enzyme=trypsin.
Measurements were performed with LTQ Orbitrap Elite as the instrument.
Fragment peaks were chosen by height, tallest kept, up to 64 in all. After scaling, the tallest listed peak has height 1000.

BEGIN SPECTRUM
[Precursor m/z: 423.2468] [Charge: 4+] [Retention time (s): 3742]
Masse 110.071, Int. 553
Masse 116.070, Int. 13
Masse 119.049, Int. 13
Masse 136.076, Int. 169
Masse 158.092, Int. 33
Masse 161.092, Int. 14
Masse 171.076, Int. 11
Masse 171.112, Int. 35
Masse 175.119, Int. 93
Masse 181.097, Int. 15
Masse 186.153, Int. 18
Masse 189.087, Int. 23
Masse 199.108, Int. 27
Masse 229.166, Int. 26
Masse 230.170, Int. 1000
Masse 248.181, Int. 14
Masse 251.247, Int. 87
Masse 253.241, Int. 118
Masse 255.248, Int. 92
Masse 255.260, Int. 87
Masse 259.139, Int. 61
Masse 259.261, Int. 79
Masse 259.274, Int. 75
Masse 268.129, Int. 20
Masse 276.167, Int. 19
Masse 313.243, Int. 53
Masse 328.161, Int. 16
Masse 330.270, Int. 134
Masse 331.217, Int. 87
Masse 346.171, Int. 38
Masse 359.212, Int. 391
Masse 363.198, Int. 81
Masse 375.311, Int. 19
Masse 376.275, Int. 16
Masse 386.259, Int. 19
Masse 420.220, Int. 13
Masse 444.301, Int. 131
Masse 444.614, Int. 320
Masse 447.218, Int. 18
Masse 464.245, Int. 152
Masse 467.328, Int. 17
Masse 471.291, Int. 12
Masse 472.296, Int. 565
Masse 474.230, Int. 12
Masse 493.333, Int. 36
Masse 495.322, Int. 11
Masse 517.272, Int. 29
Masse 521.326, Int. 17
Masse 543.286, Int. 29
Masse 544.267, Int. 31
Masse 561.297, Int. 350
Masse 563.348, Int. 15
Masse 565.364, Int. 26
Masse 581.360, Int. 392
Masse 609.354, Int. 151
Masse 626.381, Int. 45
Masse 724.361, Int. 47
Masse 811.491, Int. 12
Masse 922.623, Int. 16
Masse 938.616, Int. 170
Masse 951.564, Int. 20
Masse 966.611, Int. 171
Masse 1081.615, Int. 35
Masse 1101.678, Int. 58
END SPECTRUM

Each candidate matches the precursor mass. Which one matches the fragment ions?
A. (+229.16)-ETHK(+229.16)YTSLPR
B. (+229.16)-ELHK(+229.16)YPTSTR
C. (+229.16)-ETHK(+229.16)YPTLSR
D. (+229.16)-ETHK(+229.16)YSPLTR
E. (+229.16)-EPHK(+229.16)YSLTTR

B

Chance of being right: 99%
Peak annotations: whole tag (230.170); b2 (472.296); Imm-H (110.071); a3 (581.360); b1 (359.212); y5 (561.297); b4 (966.611); a4 (938.616); Imm-Y (136.076); y4 (464.245); b3 (609.354); a2 (444.301); y1 (175.119); a1 (331.217); y3 (363.198); y2-NH3 (259.139); y6 (724.361); y3-NH3 (346.171); K(+229.16)Y-CO internal (493.333); y7 (1081.615); PT-CO internal (171.112); y1-NH3 (158.092); y5-NH3 (544.267); y5-H2O (543.286); PT internal (199.108); TS internal (189.087); y2 (276.167); y4-NH3 (447.218); HK(+229.16)-CO internal (467.328); K(+229.16)Y internal (521.326); PT-H2O internal (181.097); TS-CO internal (161.092); HK(+229.16) internal (495.322); TS-H2O internal (171.076)